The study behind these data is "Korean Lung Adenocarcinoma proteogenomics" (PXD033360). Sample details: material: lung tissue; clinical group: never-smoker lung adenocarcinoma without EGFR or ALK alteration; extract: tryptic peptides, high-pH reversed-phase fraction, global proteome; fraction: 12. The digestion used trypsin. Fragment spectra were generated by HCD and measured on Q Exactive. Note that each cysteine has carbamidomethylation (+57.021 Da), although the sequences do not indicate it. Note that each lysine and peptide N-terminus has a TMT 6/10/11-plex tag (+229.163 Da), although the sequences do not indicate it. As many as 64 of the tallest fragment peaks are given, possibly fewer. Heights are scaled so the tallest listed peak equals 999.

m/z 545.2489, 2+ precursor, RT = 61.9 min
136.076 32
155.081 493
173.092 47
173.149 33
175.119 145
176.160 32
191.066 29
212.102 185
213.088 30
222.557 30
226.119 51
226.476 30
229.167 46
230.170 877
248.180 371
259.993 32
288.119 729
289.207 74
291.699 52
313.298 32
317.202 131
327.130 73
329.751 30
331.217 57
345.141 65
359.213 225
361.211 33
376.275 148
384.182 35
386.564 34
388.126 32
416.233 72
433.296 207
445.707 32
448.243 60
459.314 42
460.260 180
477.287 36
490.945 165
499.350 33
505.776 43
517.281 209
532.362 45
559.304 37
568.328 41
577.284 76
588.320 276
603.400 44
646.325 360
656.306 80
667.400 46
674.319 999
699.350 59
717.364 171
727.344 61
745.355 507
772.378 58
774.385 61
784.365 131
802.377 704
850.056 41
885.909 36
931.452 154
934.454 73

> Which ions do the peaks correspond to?
y2 +GD = 191.066 | y3 +P = 288.119 | y4 +G = 345.141 | b1 +E = 359.213 | b2 +G = 416.233 | b4 +EE = 674.319 | b5 +A = 745.355 | b6 +G = 802.377 | y4-H2O = 327.130 | b4-H2O = 656.306 | b5-H2O = 727.344 | b6-H2O = 784.365 | a1 = 331.217 | a3 = 517.281 | a4 = 646.325 | a5 = 717.364 | a6 = 774.385 | internal GP = 155.081 | internal GPG = 212.102 | internal AGP = 226.119 | intact tag = 230.170

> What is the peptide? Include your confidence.
EGEEAGPGD (confidence 0.99)

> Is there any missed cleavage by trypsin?
No, none.

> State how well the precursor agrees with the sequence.
+0.7 ppm, based on a calculated m/z of 545.2485.

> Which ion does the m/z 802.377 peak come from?
What appears at m/z 802.377 is b6, namely the first 6 residues (EGEEAG), charge 1+.